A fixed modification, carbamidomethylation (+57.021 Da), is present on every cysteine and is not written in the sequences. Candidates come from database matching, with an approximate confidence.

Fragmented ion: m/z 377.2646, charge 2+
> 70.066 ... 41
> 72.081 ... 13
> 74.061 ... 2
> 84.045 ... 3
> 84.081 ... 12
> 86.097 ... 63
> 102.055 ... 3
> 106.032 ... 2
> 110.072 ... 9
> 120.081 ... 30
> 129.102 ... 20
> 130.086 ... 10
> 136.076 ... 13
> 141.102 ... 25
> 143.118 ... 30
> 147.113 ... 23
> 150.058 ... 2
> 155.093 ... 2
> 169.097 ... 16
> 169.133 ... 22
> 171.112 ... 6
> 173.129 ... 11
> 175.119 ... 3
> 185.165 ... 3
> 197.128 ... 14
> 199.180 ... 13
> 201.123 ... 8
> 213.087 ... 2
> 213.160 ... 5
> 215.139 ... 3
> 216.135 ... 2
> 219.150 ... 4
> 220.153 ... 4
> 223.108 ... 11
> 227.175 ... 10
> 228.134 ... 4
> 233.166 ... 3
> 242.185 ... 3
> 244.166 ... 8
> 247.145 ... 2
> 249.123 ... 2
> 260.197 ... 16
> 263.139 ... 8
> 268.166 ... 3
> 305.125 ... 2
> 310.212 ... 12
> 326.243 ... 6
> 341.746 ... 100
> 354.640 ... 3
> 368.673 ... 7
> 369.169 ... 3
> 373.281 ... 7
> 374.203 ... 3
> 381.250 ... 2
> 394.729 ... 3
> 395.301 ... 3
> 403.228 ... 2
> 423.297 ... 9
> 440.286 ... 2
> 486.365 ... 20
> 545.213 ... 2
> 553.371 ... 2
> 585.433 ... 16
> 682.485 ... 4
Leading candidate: APVLILK
ID confidence: strong
Modified residues: none
Chemical formula: C37H68N8O8
Monoisotopic mass: 752.5160 Da
Error: -1.8 ppm
Cleavages seen: 6 of 6
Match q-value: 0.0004
Neutral mass: 752.515 Da
Assigned peaks: immonium P at 70.066, immonium V at 72.081, immonium K-NH3 at 84.081, immonium L/I at 86.097, y1-H2O at 129.102, y1-NH3 at 130.086, a2 at 141.102, y1 at 147.113, b2 at 169.097, internal-PV-CO at 169.133, internal-VL-CO at 185.165, internal-PV at 197.128, internal-LI-CO at 199.180, internal-VL at 213.160, internal-LI at 227.175, y2-H2O at 242.185, y2 at 260.197, b3 at 268.166, internal-PVL at 310.212, internal-VLI at 326.243, y6++ at 341.746, y3 at 373.281, b4 at 381.250, internal-PVLI at 423.297, y4 at 486.365, y5 at 585.433, y6 at 682.485

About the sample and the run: organism=Psylliodes chrysocephalus. Sample details: material: whole body, adult females (pool of 4). Enzyme: trypsin. Mass spectrometer Q Exactive, fragmentation HCD.